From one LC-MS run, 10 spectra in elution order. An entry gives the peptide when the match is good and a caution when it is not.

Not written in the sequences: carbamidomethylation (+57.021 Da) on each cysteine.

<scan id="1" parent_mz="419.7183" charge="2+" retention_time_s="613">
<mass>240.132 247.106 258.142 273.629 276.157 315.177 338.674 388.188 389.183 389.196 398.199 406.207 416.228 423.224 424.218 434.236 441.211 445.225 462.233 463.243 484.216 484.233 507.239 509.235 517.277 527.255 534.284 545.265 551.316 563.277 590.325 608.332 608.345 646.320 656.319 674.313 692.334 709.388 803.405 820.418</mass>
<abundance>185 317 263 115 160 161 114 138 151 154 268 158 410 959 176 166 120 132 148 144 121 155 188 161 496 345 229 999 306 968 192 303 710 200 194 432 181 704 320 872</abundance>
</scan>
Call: ETGKFEK (99%)
Chemical formula: C37H59N9O13
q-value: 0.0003
Taxon: Caulobacter vibrioides
Peak labels:
b5-H2O+	545.265
b5+	563.277
y3+	423.224
y5+	608.345
y6+	709.388
b6-H2O+	674.313
y4+	551.316
b4-H2O+	398.199
y2-H2O+	258.142
y4-NH3+	534.284
y5-H2O+	590.325
b6+	692.334
y2+	276.157
int GKFE	462.233
b5-NH3++	273.629

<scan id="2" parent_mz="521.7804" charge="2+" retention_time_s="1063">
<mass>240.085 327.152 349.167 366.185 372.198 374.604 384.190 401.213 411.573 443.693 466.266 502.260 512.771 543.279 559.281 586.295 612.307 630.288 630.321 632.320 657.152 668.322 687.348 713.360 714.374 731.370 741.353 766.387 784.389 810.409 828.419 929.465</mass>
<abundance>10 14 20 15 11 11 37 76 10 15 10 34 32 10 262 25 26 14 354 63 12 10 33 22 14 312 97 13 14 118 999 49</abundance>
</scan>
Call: LTPTAGTPER (99%)
Chemical formula: C44H75N13O16
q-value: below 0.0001
Taxon: Caulobacter vibrioides
Peak labels:
y8+	828.419
y6+	630.321
y7+	731.370
y5+	559.281
y8-H2O+	810.409
y3+	401.213
y9+	929.465
y3-NH3+	384.190
y4+	502.260
p-H2O++	512.771
y6-H2O+	612.307
y7-H2O+	713.360
y7++	366.185
b5-H2O+	466.266

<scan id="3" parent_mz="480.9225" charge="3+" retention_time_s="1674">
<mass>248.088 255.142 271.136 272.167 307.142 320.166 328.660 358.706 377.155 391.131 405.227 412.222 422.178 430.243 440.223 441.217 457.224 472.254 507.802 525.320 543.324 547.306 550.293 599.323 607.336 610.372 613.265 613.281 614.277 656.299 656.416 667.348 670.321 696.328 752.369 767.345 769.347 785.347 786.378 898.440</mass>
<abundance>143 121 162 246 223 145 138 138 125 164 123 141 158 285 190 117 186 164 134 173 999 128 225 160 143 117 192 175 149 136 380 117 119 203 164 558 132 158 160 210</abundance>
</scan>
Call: AFEHQATILSAPR (99%)
Chemical formula: C64H101N19O19
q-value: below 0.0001
Taxon: Caulobacter vibrioides
Peak labels:
y5+	543.324
b7-H2O+	767.345
y6+	656.416
y4+	430.243
y2+	272.167
b5++	307.142
b8+	898.440
b5+	613.265
y5-H2O+	525.320
b7+	785.347
a3+	320.166
y10++	547.306
y2-NH3+	255.142
b8-NH3++	441.217

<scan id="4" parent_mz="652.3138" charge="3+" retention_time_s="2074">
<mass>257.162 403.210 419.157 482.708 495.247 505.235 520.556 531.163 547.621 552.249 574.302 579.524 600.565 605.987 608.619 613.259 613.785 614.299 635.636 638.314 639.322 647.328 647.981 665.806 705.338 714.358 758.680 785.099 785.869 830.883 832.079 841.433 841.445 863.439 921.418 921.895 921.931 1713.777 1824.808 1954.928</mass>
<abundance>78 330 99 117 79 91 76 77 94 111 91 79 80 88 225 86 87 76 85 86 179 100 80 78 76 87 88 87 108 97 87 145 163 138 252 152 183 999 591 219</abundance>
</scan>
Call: IQGSYMGSNRFPVDMPR (90%)
Chemical formula: C84H131N25O25S2
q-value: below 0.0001
Taxon: Caulobacter vibrioides
Peak labels:
y15+	1713.777
y16-NH3+	1824.808
y3+	403.210
y16++	921.418
p+	1954.928
y6+	714.358
y11++	638.314

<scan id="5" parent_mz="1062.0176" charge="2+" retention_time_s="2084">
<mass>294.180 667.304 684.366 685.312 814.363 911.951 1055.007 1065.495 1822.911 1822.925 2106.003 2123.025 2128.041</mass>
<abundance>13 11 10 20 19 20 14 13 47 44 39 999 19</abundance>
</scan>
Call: NGEPTSVEPGDKEVSGFVFK (90%)
Chemical formula: C94H143N23O33
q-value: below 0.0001
Taxon: Caulobacter vibrioides
Peak labels:
p+	2123.025
y17+	1822.925
b7+	685.312
y17++	911.951
b8+	814.363
y2+	294.180
b7-H2O+	667.304
y6+	684.366

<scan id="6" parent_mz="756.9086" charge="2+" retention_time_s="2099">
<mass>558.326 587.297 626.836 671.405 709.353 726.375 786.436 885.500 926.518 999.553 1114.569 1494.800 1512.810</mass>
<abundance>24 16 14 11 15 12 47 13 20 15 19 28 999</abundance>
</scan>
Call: AGIGVDNVDIPAATAK via the M+1 peak (90%)
Chemical formula: C65H110N18O23
Peak labels:
y8+	786.436
y6+	558.326
y11+	1114.569
y10+	999.553
b8-NH3+	709.353
y13-H2O++	626.836
y9+	885.500
b8+	726.375
y7+	671.405

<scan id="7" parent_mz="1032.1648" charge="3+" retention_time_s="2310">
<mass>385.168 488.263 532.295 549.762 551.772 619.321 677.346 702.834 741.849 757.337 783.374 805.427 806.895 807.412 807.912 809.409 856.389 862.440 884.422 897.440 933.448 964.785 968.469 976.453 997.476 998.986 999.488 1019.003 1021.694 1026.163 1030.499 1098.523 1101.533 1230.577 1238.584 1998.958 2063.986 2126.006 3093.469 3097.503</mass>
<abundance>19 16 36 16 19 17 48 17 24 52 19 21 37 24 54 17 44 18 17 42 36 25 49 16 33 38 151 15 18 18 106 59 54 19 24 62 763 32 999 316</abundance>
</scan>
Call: GERDPMAVIEPEASPLTAEAPAGEGSPM(+15.99)LR (90%)
Chemical formula: C130H212N36O47S2
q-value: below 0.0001
Taxon: Caulobacter vibrioides
Peak labels:
y10+	1030.499
b10+	1098.523
y11+	1101.533
b7+	757.337
b8+	856.389
b17++	897.440
y20++	998.986
y16++	806.895
y4+	532.295
y9+	933.448
b19++	997.476
y21+	2126.006
b25++	1238.584
b14++	741.849
int PEAS	385.168
y12+	1230.577
p-H2O+++	1026.163
y5+	619.321
b10++	549.762

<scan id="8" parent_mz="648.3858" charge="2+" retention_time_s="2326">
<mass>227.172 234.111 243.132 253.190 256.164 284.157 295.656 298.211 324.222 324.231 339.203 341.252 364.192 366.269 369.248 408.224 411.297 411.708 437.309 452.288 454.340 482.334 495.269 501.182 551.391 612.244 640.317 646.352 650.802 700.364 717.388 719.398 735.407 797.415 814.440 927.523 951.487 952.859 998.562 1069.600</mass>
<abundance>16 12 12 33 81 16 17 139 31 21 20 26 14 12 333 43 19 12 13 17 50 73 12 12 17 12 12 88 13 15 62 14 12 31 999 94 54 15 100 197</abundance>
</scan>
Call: LIAALPAGISVDR (99%)
Chemical formula: C58H102N16O17
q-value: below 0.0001
Taxon: Caulobacter vibrioides
Peak labels:
y8+	814.440
b4+	369.248
y11+	1069.600
b3+	298.211
y10+	998.562
y9+	927.523
y6+	646.352
int IAA	256.164
b5+	482.334
y7+	717.388
a5+	454.340
y8-NH3+	797.415
a4+	341.252
int LPAG	339.203
b2+	227.172
y7-NH3+	700.364

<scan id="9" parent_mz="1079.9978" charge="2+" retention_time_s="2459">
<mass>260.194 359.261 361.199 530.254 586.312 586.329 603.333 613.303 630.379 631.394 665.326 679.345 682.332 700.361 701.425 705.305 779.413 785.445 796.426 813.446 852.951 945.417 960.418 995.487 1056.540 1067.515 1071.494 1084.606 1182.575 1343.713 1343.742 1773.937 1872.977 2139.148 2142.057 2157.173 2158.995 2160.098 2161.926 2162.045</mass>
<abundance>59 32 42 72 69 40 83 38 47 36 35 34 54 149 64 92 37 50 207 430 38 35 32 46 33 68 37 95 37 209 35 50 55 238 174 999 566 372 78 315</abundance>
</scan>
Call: TAVCCLSSVNAETYLEWR (60%)
Peak labels:
p+	2158.995
b6+	705.305
y4+	603.333
y8+	1067.515
y2+	361.199
p-NH3++	1071.494
b9-H2O+	960.418
Another precursor seems to contribute: ALVTNSNLPYPEGVAAAEVLK [z=2] - y6+ 630.379, b7+ 700.361, b8+ 813.446, y13+ 1343.713, y18+ 1872.977

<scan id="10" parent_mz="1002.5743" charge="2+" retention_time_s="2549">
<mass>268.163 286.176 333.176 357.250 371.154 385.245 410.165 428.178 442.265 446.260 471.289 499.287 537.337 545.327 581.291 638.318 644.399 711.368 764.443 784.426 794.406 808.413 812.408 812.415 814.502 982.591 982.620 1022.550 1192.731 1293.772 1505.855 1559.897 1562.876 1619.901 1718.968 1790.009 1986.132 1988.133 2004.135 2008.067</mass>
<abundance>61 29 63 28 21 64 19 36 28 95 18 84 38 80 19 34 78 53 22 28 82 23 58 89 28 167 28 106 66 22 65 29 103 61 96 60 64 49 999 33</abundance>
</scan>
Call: ITAVGGPDTPIPAGIVVIDAK (99%)
Chemical formula: C91H154N22O28
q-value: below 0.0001
Taxon: Caulobacter vibrioides
Peak labels:
p+	2004.135
y10+	982.591
b11+	1022.550
y16+	1562.876
y18+	1718.968
y4+	446.260
b9+	812.415
b6+	499.287
b9-H2O+	794.406
y5+	545.327
y6+	644.399
y12+	1192.731
y15+	1505.855
b4+	385.245
y3+	333.176
b3-H2O+	268.163
y17+	1619.901
y19+	1790.009
b8+	711.368
int PAGIVV	537.337
b3+	286.176
b5+	442.265
a4+	357.250
y8+	814.502
y13+	1293.772
int GPDT	371.154
a6+	471.289

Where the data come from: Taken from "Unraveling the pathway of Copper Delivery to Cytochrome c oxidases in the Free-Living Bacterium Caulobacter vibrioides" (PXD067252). Species of origin: Caulobacter vibrioides NA1000. Experimental condition: strain: NA1000; material: whole cells. Peptides were produced with trypsin as the protease. Acquisition instrument: timsTOF Pro.